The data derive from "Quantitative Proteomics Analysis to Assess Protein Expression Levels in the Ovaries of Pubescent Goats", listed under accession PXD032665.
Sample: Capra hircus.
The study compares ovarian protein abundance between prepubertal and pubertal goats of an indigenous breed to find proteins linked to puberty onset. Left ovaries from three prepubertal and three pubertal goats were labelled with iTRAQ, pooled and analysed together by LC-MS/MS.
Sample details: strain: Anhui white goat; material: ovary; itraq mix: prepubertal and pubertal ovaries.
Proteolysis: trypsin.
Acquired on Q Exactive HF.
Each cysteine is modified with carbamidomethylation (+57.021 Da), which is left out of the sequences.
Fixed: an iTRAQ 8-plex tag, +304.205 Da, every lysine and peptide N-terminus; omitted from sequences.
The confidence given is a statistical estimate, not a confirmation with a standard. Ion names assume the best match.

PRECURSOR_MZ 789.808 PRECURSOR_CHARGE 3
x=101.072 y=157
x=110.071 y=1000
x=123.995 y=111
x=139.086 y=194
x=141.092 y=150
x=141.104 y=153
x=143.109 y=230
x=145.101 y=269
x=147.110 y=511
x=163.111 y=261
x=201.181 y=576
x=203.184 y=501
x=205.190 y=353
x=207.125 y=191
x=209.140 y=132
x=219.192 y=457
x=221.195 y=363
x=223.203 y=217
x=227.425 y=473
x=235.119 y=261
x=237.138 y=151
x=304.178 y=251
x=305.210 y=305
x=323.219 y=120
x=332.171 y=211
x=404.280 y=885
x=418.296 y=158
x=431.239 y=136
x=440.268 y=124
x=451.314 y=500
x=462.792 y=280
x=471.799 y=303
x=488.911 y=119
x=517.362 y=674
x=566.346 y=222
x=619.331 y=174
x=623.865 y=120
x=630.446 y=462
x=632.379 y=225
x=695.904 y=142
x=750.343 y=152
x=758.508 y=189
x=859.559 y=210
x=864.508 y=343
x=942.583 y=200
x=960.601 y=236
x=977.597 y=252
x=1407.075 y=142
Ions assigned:
y1: 451.314
y2: 566.346
y5: 864.508
y6: 977.597
b1: 404.280
b2: 517.362
b3: 630.446
b4: 758.508
b5: 859.559
b6: 960.601
y10-NH3²⁺: 695.904
b6-H2O: 942.583
internal PPH: 332.171
internal PPHV: 431.239
Q immonium: 101.072
H immonium: 110.071
intact tag: 305.210
Peptide: VLLQTTPPHVIGQLDK, probability 0.99
Monoisotopic mass: 2366.4147 Da
Matched intensity: 44%
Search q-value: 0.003